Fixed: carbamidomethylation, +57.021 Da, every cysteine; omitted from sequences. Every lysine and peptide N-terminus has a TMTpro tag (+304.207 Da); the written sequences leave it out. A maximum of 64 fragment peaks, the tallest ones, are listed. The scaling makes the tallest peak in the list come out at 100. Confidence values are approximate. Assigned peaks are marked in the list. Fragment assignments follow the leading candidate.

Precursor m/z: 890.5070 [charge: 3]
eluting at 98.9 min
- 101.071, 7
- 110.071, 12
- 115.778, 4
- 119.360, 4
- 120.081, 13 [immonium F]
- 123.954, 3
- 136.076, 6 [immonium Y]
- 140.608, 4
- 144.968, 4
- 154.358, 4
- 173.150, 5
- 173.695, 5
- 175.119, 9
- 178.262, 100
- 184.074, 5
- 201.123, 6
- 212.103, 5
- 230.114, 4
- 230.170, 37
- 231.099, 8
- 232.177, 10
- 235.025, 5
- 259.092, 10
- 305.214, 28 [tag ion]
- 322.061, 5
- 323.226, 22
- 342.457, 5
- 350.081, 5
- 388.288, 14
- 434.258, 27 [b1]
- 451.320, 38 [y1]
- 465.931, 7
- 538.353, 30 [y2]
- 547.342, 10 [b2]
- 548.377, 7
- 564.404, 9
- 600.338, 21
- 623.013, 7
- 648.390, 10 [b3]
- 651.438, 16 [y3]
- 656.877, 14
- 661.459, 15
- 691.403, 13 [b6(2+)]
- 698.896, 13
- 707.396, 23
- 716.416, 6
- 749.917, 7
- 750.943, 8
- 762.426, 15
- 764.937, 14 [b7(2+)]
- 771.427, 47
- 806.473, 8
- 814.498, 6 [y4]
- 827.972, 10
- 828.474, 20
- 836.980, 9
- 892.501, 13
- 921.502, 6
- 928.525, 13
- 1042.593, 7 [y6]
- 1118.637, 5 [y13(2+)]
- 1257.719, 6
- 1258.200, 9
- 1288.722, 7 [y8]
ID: EITWKDFVNNYLSK [99%]
Mods: only the fixed ones
Calculated mass: 2668.5046 Da
Backbone bonds with an ion: 10 of 13
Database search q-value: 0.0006
Observed mass: 2668.499 Da

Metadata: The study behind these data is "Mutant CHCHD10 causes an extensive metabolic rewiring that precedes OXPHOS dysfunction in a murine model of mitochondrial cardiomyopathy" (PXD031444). Sample: Mus musculus. The digestion used trypsin. Spectra were acquired by HCD fragmentation; the instrument was Orbitrap Fusion Lumos.